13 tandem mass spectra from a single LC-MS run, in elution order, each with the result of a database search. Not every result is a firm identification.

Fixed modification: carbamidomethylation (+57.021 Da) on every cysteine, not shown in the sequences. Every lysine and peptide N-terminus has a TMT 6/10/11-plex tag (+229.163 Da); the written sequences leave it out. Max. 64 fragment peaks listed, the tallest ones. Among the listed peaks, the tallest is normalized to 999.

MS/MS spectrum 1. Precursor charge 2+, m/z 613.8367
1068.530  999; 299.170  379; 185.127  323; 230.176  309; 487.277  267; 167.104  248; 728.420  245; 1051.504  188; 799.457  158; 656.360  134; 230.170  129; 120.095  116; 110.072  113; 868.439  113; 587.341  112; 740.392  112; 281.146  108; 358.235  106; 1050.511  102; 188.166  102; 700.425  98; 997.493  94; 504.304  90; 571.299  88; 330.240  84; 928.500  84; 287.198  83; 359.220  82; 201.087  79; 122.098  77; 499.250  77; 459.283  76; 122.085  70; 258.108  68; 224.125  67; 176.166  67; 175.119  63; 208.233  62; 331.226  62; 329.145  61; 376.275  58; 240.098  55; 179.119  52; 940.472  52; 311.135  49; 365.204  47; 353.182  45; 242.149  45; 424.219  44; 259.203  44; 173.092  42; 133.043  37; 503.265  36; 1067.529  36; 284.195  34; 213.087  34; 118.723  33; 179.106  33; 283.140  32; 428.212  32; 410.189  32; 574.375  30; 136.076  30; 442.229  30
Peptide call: unassigned

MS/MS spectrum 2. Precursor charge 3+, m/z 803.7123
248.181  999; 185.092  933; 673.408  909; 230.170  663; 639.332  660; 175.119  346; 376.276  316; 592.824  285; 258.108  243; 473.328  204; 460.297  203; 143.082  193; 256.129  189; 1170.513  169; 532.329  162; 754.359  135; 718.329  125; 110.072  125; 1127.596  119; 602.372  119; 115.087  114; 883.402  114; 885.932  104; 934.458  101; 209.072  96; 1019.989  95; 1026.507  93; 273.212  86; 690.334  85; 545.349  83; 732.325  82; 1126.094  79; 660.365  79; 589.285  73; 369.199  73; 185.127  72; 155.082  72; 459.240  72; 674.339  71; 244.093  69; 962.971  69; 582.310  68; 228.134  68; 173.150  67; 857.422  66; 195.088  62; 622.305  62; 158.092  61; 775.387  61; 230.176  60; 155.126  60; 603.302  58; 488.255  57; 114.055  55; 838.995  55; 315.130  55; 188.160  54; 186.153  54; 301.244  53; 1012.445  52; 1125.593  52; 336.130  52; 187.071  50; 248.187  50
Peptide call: none found

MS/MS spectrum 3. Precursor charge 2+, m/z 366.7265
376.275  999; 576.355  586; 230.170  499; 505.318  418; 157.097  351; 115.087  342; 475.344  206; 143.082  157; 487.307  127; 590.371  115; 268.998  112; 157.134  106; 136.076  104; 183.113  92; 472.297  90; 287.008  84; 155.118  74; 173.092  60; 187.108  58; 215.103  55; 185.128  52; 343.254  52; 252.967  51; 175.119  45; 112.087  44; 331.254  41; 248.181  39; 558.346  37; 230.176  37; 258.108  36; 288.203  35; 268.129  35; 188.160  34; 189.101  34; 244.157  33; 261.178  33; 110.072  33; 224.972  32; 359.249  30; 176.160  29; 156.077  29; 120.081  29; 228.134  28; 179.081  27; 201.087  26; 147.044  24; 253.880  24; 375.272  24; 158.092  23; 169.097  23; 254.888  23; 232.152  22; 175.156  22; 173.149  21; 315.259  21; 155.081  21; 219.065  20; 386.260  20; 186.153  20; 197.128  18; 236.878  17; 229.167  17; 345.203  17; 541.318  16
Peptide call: no reliable match

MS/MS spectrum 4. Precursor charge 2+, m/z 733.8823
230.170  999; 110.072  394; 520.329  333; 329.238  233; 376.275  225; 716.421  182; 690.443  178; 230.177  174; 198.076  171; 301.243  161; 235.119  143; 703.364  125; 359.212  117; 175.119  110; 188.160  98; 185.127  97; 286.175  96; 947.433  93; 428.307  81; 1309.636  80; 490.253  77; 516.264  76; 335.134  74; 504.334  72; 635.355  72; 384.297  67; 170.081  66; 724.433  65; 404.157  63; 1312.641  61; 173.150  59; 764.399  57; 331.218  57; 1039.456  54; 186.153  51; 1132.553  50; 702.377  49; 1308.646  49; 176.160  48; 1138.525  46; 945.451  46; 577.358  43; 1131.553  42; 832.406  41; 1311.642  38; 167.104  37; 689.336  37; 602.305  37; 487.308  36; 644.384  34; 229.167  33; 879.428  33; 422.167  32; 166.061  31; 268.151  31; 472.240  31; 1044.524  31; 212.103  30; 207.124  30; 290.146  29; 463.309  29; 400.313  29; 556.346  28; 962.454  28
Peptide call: no peptide assigned

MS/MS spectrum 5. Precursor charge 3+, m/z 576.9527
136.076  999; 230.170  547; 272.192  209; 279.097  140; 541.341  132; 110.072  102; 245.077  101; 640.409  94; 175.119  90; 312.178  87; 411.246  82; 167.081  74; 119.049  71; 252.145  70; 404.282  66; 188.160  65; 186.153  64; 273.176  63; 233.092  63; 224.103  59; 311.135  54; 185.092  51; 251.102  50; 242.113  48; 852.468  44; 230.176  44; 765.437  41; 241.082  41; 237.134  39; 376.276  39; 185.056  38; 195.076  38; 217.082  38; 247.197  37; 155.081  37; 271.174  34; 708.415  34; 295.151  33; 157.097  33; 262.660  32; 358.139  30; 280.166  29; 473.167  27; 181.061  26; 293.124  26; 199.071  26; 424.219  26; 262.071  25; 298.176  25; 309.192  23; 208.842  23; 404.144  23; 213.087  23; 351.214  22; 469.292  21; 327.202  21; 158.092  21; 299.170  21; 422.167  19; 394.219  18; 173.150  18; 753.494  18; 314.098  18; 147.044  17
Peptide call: not identified

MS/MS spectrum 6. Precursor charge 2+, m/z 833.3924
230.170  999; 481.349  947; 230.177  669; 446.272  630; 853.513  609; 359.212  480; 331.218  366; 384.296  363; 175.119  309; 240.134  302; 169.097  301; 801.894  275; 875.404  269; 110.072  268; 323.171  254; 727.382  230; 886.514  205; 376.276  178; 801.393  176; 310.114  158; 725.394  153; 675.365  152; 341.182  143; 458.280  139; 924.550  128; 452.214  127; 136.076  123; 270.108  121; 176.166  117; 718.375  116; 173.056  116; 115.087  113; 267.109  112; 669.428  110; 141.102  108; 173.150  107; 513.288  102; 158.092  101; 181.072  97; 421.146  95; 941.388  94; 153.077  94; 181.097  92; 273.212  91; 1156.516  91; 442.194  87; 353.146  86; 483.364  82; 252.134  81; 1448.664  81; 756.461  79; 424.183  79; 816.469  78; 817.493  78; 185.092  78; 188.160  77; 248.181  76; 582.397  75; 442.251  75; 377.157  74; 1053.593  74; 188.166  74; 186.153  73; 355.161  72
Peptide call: EM[+15.9949]AVDCPGDLGTR
Conf.: weak
Explained peaks: y1 = 175.119; y4 = 446.272; y8 = 875.404; b1 = 359.212; y1-NH3 = 158.092; b2-CH4SO = 442.251; b3-CH4SO = 513.288; b5-CH4SO = 727.382; b9-CH4SO = 1156.516; a1 = 331.218; precursor-CH4SO++ = 801.393; tag ion = 230.170; precursor-CH4SO++ isotope = 801.894

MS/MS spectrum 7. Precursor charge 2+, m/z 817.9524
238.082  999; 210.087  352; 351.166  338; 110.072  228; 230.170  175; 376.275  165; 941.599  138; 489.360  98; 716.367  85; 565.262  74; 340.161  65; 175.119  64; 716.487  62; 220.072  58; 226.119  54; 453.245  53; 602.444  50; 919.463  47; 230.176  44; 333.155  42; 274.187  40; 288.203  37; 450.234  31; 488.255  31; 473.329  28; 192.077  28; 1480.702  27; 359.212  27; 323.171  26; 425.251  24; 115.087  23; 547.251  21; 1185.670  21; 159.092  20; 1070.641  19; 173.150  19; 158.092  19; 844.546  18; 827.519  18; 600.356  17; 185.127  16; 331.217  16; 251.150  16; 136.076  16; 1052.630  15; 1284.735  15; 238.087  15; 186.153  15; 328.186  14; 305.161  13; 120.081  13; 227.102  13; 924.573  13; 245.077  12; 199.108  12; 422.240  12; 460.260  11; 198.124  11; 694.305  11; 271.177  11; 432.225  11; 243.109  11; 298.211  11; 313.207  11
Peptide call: no confident match

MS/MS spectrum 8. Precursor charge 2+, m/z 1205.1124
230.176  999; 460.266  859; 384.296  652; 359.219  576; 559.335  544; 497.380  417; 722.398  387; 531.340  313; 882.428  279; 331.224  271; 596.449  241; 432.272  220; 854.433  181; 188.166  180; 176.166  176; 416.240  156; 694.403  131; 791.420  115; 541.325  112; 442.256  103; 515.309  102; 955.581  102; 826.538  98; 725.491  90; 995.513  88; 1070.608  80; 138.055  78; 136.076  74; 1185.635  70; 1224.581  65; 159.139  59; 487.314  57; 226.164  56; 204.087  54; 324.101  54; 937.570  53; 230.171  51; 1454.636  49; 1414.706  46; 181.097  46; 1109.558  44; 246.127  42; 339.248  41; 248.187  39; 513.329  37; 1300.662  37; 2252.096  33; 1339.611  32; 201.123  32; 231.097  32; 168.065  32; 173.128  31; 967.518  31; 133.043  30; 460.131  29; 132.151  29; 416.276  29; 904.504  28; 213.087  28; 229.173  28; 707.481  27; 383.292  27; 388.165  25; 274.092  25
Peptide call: not identified

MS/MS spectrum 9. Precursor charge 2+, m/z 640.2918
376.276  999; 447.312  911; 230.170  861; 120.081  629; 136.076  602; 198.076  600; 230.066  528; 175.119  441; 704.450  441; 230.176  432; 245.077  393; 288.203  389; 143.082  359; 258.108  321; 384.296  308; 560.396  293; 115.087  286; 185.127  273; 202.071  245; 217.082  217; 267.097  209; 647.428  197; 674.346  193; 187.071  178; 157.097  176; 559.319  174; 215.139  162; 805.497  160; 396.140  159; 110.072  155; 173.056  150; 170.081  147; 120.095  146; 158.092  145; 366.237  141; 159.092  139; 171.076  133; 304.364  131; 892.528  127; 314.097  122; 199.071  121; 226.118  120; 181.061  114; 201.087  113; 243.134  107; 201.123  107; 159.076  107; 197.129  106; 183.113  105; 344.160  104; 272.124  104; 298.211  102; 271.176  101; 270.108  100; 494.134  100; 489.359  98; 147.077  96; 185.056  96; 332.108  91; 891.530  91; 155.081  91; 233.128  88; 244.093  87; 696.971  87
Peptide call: no reliable match

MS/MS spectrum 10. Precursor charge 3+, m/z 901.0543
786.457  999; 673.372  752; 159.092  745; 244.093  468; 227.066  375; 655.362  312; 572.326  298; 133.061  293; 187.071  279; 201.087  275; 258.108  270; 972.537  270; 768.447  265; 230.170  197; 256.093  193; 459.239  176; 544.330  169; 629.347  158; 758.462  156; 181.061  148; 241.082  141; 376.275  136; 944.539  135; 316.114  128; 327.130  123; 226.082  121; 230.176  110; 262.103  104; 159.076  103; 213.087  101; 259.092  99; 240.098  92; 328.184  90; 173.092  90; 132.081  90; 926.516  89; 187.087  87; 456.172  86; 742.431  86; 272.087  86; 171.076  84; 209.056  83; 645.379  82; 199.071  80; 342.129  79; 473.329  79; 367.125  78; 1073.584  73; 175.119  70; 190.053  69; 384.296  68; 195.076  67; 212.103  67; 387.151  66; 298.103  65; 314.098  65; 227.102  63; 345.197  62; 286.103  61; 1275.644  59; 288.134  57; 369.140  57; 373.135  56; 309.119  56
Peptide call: not identified

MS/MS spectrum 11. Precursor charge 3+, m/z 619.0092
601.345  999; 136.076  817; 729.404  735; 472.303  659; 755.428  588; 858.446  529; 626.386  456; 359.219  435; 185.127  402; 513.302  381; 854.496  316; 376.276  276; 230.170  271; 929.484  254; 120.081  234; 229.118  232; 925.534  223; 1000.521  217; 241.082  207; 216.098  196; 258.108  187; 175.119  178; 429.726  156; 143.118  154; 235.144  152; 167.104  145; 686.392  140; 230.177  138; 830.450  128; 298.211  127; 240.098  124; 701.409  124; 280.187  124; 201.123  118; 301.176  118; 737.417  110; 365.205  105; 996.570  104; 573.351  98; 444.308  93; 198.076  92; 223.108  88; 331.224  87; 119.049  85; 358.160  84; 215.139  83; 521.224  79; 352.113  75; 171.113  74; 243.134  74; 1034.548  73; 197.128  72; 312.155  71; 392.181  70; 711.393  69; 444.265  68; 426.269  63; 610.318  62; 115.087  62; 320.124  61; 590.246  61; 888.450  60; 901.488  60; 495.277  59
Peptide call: none found

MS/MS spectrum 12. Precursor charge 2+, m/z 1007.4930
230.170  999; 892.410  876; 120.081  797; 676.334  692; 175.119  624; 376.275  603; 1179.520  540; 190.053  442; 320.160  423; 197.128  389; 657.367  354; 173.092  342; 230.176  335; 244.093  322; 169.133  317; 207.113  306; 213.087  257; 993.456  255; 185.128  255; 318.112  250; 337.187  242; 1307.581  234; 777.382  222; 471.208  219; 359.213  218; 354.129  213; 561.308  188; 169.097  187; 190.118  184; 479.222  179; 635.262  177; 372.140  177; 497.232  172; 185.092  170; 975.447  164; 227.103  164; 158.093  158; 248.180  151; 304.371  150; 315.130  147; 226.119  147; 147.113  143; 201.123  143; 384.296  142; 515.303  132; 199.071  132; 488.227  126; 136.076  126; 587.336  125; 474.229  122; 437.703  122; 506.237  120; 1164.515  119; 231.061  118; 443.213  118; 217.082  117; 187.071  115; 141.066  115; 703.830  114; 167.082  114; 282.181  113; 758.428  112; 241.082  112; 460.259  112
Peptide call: unidentified

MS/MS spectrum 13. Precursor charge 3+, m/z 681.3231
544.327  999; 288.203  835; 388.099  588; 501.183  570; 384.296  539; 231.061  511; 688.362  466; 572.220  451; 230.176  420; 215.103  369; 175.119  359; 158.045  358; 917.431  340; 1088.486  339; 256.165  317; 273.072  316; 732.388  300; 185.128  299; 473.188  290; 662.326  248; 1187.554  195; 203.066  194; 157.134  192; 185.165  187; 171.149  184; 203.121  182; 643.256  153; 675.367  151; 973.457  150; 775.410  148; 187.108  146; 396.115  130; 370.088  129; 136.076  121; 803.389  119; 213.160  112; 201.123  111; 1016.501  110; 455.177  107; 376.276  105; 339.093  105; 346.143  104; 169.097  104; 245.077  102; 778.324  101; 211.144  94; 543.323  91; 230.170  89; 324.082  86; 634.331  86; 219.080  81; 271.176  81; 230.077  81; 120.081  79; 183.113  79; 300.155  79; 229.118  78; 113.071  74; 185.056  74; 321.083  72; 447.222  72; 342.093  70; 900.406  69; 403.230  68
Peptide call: unknown

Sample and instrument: The sample under study is from Homo sapiens. Proteolysis was carried out with trypsin. Spectra were acquired by HCD fragmentation; the instrument was Q Exactive HF.